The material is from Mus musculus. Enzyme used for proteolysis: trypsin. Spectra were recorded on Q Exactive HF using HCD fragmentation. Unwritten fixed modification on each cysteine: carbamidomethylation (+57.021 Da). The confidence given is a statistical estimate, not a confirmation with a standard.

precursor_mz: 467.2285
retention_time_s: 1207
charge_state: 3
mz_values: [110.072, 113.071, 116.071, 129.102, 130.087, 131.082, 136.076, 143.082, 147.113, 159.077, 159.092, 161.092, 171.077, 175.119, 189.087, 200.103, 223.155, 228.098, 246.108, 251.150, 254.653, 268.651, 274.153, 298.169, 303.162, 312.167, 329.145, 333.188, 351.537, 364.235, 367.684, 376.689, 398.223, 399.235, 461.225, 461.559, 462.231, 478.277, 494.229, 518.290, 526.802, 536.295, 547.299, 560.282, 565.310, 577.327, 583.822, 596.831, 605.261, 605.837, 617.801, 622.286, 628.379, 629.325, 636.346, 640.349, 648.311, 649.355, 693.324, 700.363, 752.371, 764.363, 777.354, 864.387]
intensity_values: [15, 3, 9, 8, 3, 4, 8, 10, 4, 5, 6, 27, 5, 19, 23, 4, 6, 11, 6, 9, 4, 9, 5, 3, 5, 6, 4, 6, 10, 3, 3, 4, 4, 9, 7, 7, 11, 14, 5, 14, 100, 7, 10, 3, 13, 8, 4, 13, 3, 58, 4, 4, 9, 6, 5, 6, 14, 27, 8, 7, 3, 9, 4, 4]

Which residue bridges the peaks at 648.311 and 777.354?
Spacing 129.043 -> glutamate (E), residue mass 129.043.

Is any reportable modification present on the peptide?
No.

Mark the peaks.
mz,ion
175.119,y1 +R
333.188,y3 +SA
462.231,y4 +E
648.311,y5 +W
777.354,y6 +E
864.387,y7 +S
622.286,y10++ +LEH
399.235,b3 +RLE
536.295,b4 +H
268.651,b4++
312.167,b5++ +S
752.371,b6 +E
376.689,b6++
303.162,b5-H2O++
367.684,b6-H2O++
461.225,parent-H2O+++
110.072,H immonium
159.092,W immonium
461.559,parent-H2O+++ iso1

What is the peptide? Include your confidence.
RLEHSEWESAR
Estimated probability: 99%
Probably mixed in: HIINSAAAQM(ox)EAK (3+, m/z 467.24): y1 147.113, b2 251.150, b3 364.235, b4 478.277, y4 494.229, b5 565.310, b6 636.346, y6 693.324, y7 764.363